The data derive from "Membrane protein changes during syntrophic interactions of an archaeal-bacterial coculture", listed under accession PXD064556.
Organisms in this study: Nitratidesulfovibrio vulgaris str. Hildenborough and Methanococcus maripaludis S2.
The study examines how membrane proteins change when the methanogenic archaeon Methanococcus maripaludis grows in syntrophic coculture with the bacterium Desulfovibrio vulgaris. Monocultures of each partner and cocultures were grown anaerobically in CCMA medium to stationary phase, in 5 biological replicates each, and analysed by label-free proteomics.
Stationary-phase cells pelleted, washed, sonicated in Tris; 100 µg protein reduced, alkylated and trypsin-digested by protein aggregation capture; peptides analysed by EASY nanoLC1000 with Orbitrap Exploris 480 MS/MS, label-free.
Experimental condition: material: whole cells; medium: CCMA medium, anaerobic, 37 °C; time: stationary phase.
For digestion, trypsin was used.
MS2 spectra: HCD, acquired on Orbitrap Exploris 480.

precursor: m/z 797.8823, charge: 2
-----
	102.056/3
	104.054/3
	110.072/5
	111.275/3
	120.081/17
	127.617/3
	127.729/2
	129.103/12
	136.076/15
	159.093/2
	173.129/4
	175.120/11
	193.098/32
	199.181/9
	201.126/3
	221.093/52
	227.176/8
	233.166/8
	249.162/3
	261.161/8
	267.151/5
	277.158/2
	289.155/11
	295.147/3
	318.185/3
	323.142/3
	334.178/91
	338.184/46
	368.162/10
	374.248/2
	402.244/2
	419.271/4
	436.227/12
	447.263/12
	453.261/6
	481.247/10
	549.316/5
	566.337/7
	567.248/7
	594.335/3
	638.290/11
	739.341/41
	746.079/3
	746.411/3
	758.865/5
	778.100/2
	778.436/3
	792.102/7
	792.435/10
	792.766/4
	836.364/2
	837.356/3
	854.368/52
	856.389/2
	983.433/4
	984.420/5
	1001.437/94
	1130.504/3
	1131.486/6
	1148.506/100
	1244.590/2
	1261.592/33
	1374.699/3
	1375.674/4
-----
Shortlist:
  GYLLFFDTANDYR | 0.99
Intensity explained: 81%
Backbone bonds with an ion: 9 of 12
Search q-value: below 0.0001
Organism: Nitratidesulfovibrio vulgaris
Observed mass: 1593.750 Da
Explained peaks: 175.120 -> y(1), 338.184 -> y(2), 638.290 -> y(5), 739.341 -> y(6), 854.368 -> y(7), 1001.437 -> y(8), 1148.506 -> y(9), 1261.592 -> y(10), 221.093 -> b(2), 334.178 -> b(3), 447.263 -> b(4), 594.335 -> b(5), 836.364 -> y(7)-H2O, 983.433 -> y(8)-H2O, 984.420 -> y(8)-NH3, 1130.504 -> y(9)-H2O, 1131.486 -> y(9)-NH3, 193.098 -> a(2), 419.271 -> a(4), 566.337 -> a(5), 199.181 -> internal LL-CO, 227.176 -> internal LL, 233.166 -> internal LF-CO, 249.162 -> internal YL-CO, 261.161 -> internal LF, 267.151 -> internal FF-CO, 277.158 -> internal YL, 295.147 -> internal FF, 374.248 -> internal LLF, 120.081 -> immonium F, 136.076 -> immonium Y